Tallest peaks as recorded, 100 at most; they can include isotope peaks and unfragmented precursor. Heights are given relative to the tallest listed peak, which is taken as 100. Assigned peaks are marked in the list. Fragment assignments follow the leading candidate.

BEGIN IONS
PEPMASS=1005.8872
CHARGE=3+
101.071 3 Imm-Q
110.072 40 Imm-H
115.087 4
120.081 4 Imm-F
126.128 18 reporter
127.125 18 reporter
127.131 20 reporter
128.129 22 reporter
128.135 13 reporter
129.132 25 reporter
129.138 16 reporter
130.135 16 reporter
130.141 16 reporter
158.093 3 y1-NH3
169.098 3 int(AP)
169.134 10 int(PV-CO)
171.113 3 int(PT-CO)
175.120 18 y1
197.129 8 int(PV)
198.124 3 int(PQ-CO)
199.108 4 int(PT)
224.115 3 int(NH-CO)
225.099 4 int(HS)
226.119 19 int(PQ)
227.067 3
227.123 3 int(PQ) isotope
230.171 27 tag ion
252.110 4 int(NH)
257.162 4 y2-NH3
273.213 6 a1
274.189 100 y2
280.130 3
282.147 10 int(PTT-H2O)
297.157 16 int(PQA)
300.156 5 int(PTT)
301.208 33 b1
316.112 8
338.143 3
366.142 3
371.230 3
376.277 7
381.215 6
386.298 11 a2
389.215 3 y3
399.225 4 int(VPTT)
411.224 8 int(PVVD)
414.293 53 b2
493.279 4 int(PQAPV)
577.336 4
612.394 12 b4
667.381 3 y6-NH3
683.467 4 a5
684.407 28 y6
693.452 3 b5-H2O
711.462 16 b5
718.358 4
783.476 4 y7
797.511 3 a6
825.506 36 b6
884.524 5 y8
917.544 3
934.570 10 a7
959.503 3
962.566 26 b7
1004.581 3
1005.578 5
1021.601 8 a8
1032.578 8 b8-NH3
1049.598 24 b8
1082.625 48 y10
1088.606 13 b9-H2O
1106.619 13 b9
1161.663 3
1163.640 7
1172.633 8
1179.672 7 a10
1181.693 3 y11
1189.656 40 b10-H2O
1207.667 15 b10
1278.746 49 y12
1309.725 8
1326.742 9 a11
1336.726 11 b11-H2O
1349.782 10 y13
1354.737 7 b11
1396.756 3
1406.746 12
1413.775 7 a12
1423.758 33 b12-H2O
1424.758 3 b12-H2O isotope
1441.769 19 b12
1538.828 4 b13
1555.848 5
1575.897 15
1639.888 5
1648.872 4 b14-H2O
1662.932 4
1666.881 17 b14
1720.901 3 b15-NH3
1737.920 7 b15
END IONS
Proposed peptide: (+229.16)-AIPTVNHSGTFSPQAPVPTTVPVVDVR (99%)
Formula: C133[13C]4H220N35[15N]O40
Calculated mass: 3014.6392 Da
Share of listed intensity explained: 89%
Backbone bonds with an ion: 22 of 26
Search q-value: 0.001
Protein's organism: Homo sapiens

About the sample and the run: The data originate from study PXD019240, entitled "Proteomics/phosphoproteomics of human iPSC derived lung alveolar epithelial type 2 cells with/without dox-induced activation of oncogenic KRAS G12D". This sample is of Homo sapiens origin. Sample details: strain: iPSC line with NKX2-1 GFP and SFTPC tdTomato reporters; material: iPSC-derived alveolar epithelial type 2 cells; genotype: doxycycline-inducible KRAS G12D in AAVS1; extract: whole proteome; tmt mix: doxycycline vs vehicle. Proteins were subjected to digestion with trypsin. The experiment used Q Exactive HF-X as its mass spectrometer. Fragment m/z values are singly charged equivalents where a charge could be assigned, and as recorded otherwise.